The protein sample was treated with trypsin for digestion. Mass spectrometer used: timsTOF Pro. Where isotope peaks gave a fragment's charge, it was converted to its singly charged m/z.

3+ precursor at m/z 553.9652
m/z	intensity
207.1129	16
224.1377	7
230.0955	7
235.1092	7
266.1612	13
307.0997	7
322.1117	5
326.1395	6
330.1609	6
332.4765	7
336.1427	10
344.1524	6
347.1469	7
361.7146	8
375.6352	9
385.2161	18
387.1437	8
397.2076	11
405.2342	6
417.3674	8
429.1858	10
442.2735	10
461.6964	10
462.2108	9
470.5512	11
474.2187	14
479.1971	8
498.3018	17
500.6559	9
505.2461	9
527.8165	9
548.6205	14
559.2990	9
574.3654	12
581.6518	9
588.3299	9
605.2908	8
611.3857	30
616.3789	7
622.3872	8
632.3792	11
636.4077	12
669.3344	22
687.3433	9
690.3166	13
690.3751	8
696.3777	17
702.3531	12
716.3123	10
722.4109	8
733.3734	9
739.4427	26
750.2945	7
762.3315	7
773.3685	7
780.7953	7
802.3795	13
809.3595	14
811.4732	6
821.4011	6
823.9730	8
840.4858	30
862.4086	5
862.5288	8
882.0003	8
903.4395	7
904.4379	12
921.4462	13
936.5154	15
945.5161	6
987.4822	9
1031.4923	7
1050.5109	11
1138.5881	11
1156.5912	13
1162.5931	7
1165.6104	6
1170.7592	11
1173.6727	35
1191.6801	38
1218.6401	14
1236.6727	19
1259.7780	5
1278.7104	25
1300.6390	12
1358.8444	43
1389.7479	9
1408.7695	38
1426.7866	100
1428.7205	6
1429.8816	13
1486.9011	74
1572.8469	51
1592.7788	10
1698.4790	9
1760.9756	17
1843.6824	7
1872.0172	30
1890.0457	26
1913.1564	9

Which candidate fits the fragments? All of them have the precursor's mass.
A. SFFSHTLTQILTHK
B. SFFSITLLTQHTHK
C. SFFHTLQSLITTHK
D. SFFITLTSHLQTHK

Option A, SFFSHTLTQILTHK.

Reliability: 0.99
Explained peaks: a2 at 207.1129, b2 at 235.1092, y2-H2O at 266.1612, y6-NH3^2+ at 361.7146, y3 at 385.2161, y4 at 498.3018, y9^2+ at 527.8165, y5 at 611.3857, y6-NH3 at 722.4109, y6 at 739.4427, b7-H2O at 802.3795, y7 at 840.4858, b8-H2O at 903.4395, b8 at 921.4462, b9-H2O at 1031.4923, b10 at 1162.5931, y10-H2O at 1173.6727, y10 at 1191.6801, y11 at 1278.7104, y12-NH3 at 1408.7695, y13 at 1572.8469